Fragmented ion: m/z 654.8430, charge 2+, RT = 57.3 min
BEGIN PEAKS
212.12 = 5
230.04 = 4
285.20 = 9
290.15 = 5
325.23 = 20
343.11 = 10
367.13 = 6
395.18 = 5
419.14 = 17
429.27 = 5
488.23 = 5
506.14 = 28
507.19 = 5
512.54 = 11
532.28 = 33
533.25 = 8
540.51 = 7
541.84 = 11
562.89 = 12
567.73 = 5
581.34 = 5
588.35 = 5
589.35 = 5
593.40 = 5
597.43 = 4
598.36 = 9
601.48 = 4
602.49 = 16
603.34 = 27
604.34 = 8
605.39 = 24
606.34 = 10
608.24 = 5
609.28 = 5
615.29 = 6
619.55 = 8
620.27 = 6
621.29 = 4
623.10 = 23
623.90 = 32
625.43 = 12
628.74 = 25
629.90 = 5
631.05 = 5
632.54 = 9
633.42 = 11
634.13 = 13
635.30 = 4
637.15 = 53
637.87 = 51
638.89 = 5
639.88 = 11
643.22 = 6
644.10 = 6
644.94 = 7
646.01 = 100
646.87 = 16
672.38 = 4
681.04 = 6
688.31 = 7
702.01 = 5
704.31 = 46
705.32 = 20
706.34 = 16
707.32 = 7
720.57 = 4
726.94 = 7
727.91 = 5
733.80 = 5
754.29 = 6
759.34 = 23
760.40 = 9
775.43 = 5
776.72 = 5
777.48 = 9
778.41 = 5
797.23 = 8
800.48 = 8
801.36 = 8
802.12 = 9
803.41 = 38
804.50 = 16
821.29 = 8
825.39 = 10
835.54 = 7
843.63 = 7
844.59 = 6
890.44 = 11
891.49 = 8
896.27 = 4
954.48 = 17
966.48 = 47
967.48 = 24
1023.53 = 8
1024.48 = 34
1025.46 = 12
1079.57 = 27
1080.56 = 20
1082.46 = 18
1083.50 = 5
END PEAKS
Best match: (cam)-ATLYVTAIEDR
Assignment confidence: weak, 50%
Precursor neutral mass: 1307.671 Da
What each peak is: 212.12 = b2-H2O, 230.04 = b2, 290.15 = y2, 325.23 = b3-H2O, 343.11 = b3, 419.14 = y3, 488.23 = b4-H2O, 506.14 = b4, 507.19 = b4 isotope, 532.28 = y4, 533.25 = y4 isotope, 603.34 = y5, 604.34 = y5 isotope, 605.39 = b5, 606.34 = b5 isotope, 646.01 = precursor-H2O++, 688.31 = b6-H2O, 704.31 = y6, 705.32 = y6 isotope, 759.34 = b7-H2O, 760.40 = b7-H2O isotope, 777.48 = b7, 778.41 = b7 isotope, 803.41 = y7, 804.50 = y7 isotope, 890.44 = b8, 891.49 = b8 isotope, 966.48 = y8, 967.48 = y8 isotope, 1079.57 = y9, 1080.56 = y9 isotope

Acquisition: Sample source (organism): Rattus norvegicus. Sample conditions: strain: A10 (ATCC CRL-1476); material: aortic vascular smooth muscle cells; medium: high glucose DMEM with 10% fetal bovine serum; treatment: rabbit serum control pull-down; extract: immunoprecipitate eluate. The peptides come from proteins digested with trypsin. Recorded with CID fragmentation (instrument: LTQ Orbitrap Elite). Expect fragment mass errors of up to 0.5 m/z.